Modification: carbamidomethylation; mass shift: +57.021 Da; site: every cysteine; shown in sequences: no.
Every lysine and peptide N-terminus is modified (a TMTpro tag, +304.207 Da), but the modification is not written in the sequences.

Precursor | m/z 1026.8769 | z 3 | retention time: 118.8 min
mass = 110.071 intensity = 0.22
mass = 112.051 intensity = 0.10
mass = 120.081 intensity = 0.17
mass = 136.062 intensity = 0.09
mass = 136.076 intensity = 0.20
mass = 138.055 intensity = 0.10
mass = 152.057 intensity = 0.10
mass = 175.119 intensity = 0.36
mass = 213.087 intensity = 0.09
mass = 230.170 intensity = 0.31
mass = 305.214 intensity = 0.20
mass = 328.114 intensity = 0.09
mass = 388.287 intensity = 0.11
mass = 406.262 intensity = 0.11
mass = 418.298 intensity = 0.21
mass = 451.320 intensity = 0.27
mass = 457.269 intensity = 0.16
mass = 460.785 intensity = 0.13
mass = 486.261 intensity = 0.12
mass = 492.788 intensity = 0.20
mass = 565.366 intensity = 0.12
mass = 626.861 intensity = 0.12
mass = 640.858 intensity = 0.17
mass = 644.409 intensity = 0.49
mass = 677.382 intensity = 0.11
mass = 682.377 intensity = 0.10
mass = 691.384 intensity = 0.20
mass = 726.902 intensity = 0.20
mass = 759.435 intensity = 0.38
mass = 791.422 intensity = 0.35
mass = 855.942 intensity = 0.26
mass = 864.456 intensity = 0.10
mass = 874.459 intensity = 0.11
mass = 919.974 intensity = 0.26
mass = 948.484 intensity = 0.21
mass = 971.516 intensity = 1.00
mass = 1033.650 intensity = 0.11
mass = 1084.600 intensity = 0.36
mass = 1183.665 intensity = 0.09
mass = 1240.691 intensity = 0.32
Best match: RQLFALSCTAEEQGVLPDDLSGVIR
Conf.: very high
Alternatives: none
Elemental formula: C127[13C]7H221N35[15N]2O43S
Calculated monoisotopic mass: 3077.6140 Da
Explained intensity: 69%
Bond coverage: 15 of 24
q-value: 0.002
Protein match: Guanine nucleotide-binding protein G(i) subunit alpha-2 (GNAI2, P04899)
Protein positions: 105-129
Peptide ends: one end was not made by the enzyme
Peak assignments:
mass = 110.071 intensity = 0.22 label = ?
mass = 112.051 intensity = 0.10 label = ?
mass = 120.081 intensity = 0.17 label = imm(F)
mass = 136.062 intensity = 0.09 label = ?
mass = 136.076 intensity = 0.20 label = ?
mass = 138.055 intensity = 0.10 label = ?
mass = 152.057 intensity = 0.10 label = ?
mass = 175.119 intensity = 0.36 label = y1
mass = 213.087 intensity = 0.09 label = PD internal
mass = 230.170 intensity = 0.31 label = ?
mass = 305.214 intensity = 0.20 label = whole tag
mass = 328.114 intensity = 0.09 label = PDD internal
mass = 388.287 intensity = 0.11 label = ?
mass = 406.262 intensity = 0.11 label = ?
mass = 418.298 intensity = 0.21 label = ?
mass = 451.320 intensity = 0.27 label = ?
mass = 457.269 intensity = 0.16 label = ?
mass = 460.785 intensity = 0.13 label = b5^2
mass = 486.261 intensity = 0.12 label = y9^2
mass = 492.788 intensity = 0.20 label = ?
mass = 565.366 intensity = 0.12 label = ?
mass = 626.861 intensity = 0.12 label = ?
mass = 640.858 intensity = 0.17 label = b8^2
mass = 644.409 intensity = 0.49 label = y6
mass = 677.382 intensity = 0.11 label = ?
mass = 682.377 intensity = 0.10 label = b9-H2O^2
mass = 691.384 intensity = 0.20 label = b9^2
mass = 726.902 intensity = 0.20 label = b10^2
mass = 759.435 intensity = 0.38 label = y7
mass = 791.422 intensity = 0.35 label = b11^2
mass = 855.942 intensity = 0.26 label = b12^2
mass = 864.456 intensity = 0.10 label = ?
mass = 874.459 intensity = 0.11 label = y8
mass = 919.974 intensity = 0.26 label = b13^2
mass = 948.484 intensity = 0.21 label = b14^2
mass = 971.516 intensity = 1.00 label = y9
mass = 1033.650 intensity = 0.11 label = b6
mass = 1084.600 intensity = 0.36 label = y10
mass = 1183.665 intensity = 0.09 label = y11
mass = 1240.691 intensity = 0.32 label = y12

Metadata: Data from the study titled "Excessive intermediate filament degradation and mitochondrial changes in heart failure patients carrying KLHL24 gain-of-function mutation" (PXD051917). Sample origin: Homo sapiens. Enzyme used for proteolysis: trypsin. Instrument = Orbitrap Exploris 480; fragmentation = HCD.